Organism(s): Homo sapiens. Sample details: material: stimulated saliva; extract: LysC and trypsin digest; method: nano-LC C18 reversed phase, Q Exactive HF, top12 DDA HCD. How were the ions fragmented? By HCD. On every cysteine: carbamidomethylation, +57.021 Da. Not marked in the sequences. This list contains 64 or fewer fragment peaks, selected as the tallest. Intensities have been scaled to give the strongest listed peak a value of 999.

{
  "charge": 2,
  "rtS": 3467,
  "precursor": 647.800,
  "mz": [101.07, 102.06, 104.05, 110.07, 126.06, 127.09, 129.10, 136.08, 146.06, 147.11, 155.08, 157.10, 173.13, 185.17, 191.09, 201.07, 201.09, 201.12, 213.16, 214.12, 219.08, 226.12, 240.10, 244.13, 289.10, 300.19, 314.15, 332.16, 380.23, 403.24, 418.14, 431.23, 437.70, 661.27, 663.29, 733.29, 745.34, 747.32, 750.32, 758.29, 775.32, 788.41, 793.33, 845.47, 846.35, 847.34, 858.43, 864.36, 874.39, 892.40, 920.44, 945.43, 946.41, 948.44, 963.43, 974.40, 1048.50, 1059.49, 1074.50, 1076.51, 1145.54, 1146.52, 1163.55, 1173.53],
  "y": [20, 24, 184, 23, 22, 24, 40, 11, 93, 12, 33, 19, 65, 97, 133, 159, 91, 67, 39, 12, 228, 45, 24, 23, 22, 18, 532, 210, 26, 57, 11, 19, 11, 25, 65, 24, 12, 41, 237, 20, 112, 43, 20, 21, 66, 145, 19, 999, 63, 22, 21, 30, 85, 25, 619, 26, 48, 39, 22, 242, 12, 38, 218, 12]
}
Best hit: MSLVNSRCQEA (confidence 99%)
Modifications: only the fixed ones; Explained intensity: 80%; Backbone bonds with an ion: 8 of 10; Precursor neutral mass: 1293.585 Da
Fragment matches:
y_5+: 663.29
y_6+: 750.32
y_7+: 864.36
y_8+: 963.43
y_10+: 1163.55
b_2+: 219.08
b_3+: 332.16
b_4+: 431.23
b_7+: 788.41
b_8+: 948.44
y_2-H2O+: 201.09
y_6-NH3+: 733.29
y_7-H2O+: 846.35
y_7-NH3+: 847.34
y_8-H2O+: 945.43
y_8-NH3+: 946.41
y_10-H2O+: 1145.54
y_10-NH3+: 1146.52
b_2-H2O+: 201.07
b_3-H2O+: 314.15
a_2+: 191.09
a_4+: 403.24
a_8+: 920.44
int. SL-CO: 173.13
int. LV-CO: 185.17
int. SL: 201.12
int. LV: 213.16
int. VN: 214.12
int. CQ: 289.10
int. SLV: 300.19
int. CQE: 418.14
imm Q: 101.07
imm E: 102.06
imm M: 104.05